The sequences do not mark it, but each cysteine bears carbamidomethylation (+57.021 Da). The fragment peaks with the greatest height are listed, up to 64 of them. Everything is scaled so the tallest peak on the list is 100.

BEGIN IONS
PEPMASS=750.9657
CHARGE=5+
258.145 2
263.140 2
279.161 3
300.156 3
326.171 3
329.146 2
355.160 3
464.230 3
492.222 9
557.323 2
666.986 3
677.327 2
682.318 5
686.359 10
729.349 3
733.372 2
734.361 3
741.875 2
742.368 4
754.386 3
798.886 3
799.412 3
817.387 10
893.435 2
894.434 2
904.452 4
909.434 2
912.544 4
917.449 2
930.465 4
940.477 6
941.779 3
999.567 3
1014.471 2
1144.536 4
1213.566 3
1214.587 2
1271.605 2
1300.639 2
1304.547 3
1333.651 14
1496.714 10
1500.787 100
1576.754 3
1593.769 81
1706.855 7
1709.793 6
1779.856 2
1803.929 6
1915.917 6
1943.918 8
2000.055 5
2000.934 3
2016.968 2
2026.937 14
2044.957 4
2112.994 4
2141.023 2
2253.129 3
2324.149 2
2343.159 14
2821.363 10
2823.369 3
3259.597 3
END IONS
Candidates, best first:
* PEQHPLDLPEDHPFGPHTLPYGVFGTADEPERR (0.90)
Formula: C169H244N46O52
Precursor mass error: +1.6 ppm
Matched intensity: 54%
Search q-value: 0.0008
Taxon: Streptomyces rimosus
Ion assignments:
| m/z | ion |
|---|---|
| 1593.769 | y14 |
| 1333.651 | y12 |
| 2343.159 | y21 |
| 2026.937 | b18-18 |
| 686.359 | y5 |
| 817.387 | b7 |
| 1496.714 | y13 |
| 2821.363 | y25 |
| 492.222 | b4 |
| 1943.918 | b17 |
| 1706.855 | y15 |
| 1915.917 | a17 |
| 1709.793 | b15 |
| 682.318 | b18^3 |
| 2044.957 | b18 |
| 930.465 | b8 |
| 904.452 | y16^2 |
| 355.160 | b3 |
| 1576.754 | y14-17 |
| 326.171 | PLD internal |
| 279.161 | y4^2 |
| 3259.597 | y29 |
| 1779.856 | b32-18^2 |
| 557.323 | y4 |
| 1014.471 | b18-17^2 |
| 2016.968 | a18 |
| 1271.605 | b11 |
| 2141.023 | b19-17 |

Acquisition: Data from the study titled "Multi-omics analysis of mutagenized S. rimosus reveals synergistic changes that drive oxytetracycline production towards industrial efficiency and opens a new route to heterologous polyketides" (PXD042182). The sample was prepared from Streptomyces rimosus subsp. rimosus. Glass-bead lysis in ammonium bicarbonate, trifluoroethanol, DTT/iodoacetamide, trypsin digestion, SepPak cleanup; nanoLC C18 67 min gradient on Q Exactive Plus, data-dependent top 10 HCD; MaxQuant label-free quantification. The enzyme used for digestion was trypsin. Note that fragments of known charge are reported as if singly charged.